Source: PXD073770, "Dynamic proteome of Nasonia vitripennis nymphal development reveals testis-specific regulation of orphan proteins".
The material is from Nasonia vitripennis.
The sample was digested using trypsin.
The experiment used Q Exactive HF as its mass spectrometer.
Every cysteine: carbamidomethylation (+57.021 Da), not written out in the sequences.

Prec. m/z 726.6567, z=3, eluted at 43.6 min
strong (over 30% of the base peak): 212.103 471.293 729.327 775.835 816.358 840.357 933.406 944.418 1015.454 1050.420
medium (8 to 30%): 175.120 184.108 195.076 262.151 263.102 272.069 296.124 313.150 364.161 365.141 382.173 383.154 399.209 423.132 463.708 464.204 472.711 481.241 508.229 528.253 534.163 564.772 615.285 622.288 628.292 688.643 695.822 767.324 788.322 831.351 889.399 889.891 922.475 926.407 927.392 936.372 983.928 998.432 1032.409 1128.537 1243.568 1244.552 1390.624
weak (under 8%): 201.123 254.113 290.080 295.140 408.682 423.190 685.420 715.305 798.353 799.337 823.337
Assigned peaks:
ion	m/z
y1 +R	175.120
y2 +S	262.151
y3 +H	399.209
y4 +E	528.253
y5 +S	615.285
y6 +N	729.327
y7 +S	816.358
y7 2+	408.682
y8 +Q	944.418
y8 2+	472.711
y9 +A	1015.454
y9 2+	508.229
y10 +L	1128.537
y10 2+	564.772
y11 +D	1243.568
y11 2+	622.288
y12 +F	1390.624
y12 2+	695.822
y13 2+ +C	775.835
y14 2+ +E	840.357
y15 2+ +V	889.891
y16 2+ +S	933.406
y17 2+ +T	983.928
y18 3+ +P	688.643
b2 +NP	212.103
b3 +T	313.150
b6 +SVE	628.292
b7 +C	788.322
b9 +FD	1050.420
y7-H2O	798.353
y7-NH3	799.337
y8-H2O	926.407
y8-NH3	927.392
y8-H2O 2+	463.708
y8-NH3 2+	464.204
y9-NH3	998.432
y13-NH3 2+	767.324
y14-H2O 2+	831.351
b2-NH3	195.076
b3-H2O	295.140
b3-NH3	296.124
b4-H2O	382.173
b4-NH3	383.154
b5-H2O	481.241
b9-H2O	1032.409
a2	184.108
FD internal	263.102
EC-H2O internal	272.069
EC internal	290.080
CFD internal	423.132
Likeliest peptide: NPTSVECFDLAQSNSEHSR
Match confidence: confident, 98%
Modified residues: only the fixed ones; Bonds covered: 18 of 18; Protein match: Phosphoribosylformylglycinamidine synthase (A0A7M7QV66); Position in protein: 207-225; Observed mass: 2176.948 Da